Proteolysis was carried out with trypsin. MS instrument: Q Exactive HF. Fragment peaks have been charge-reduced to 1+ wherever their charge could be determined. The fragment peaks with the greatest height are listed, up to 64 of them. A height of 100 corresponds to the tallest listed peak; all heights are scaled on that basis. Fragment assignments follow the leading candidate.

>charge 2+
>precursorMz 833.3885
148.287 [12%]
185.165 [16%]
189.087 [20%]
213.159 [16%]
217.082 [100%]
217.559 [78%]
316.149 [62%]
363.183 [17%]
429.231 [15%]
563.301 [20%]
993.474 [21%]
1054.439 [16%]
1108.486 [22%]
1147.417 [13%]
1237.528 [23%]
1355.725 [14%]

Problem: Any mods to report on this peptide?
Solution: No.

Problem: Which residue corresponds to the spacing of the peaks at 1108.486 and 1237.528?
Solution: Gap: 129.042 | Match: glutamate (E) | Residue mass: 129.043

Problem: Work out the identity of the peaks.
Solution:
185.165	VI-CO internal
189.087	a2
213.159	VI internal
217.082	b2
316.149	b3
363.183	y3
429.231	b4
563.301	y5
993.474	y9
1108.486	y10
1237.528	y11

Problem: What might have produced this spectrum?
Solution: SEVIEDSDVETVSEK, 99%

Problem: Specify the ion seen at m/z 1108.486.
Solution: The m/z 1108.486 peak is y10, meaning the last 10 residues (DSDVETVSEK), charge 1+.

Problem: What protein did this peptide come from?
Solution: N-acetyltransferase ESCO2 (ESCO2, Q56NI9), residues 238 to 252.

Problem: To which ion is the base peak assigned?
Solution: Peak m/z 217.082 -> b2: the first 2 residues (SE), charge 1+.